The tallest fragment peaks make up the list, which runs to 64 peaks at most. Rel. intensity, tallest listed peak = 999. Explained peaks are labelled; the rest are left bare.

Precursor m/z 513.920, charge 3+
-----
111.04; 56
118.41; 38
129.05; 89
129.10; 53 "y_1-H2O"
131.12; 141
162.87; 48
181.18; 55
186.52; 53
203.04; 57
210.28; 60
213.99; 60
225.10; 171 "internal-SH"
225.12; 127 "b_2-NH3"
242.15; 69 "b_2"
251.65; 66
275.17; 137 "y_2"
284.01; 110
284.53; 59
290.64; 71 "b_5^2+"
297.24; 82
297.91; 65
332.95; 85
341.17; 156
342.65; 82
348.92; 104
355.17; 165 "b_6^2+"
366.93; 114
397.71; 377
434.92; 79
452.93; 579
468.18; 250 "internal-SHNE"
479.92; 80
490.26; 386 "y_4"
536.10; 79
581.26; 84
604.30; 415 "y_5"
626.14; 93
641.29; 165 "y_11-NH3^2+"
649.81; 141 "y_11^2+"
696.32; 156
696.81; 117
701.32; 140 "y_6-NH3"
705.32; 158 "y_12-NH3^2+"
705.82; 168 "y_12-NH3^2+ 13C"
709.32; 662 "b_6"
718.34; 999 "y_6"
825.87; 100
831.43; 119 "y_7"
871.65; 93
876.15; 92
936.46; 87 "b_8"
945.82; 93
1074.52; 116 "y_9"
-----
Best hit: LQSHNEINNSQQK (high)
Modified residues: none | Protein match: Uncharacterized protein KIAA0825 (KIAA0825, Q8IV33) | Observed mass: 1538.738 Da

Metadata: Species: Homo sapiens. Proteolytic enzyme: trypsin. MS/MS fragmentation: HCD.